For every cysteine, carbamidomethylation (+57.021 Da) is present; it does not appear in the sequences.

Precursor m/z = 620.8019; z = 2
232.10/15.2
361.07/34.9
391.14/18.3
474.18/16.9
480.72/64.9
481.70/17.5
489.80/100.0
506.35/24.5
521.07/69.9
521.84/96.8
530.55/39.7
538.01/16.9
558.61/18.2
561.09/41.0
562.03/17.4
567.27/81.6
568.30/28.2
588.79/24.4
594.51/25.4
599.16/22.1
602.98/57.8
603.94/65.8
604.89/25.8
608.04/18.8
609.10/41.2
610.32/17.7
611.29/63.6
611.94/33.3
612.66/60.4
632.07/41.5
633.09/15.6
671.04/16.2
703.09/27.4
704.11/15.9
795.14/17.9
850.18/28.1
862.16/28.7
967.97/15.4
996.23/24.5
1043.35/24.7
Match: YVQM(ox)AASLEGR, near certain
Mods: oxidation on M4
Formula: C52H85N15O18S
Monoisotopic mass: 1239.5918 Da
Precursor error: -2.0 ppm
Matched intensity: 40%
Backbone bonds with an ion: 8 of 10
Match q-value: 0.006
Assignments: 232.10 y2; 361.07 y3; 391.14 b3; 474.18 y4; 489.80 y9(2+); 521.07 b4-17; 538.01 b4; 561.09 y5; 562.03 y5 iso1; 609.10 b5; 611.94 parent-18(2+); 632.07 y6; 633.09 y6 iso1; 703.09 y7; 704.11 y7 iso1; 850.18 y8; 862.16 b8-18

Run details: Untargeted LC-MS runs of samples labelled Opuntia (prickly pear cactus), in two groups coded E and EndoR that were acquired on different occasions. The proteins had been digested by trypsin. Fragmentation by CID. Low-resolution MS/MS; allow 0.5 m/z on fragment masses.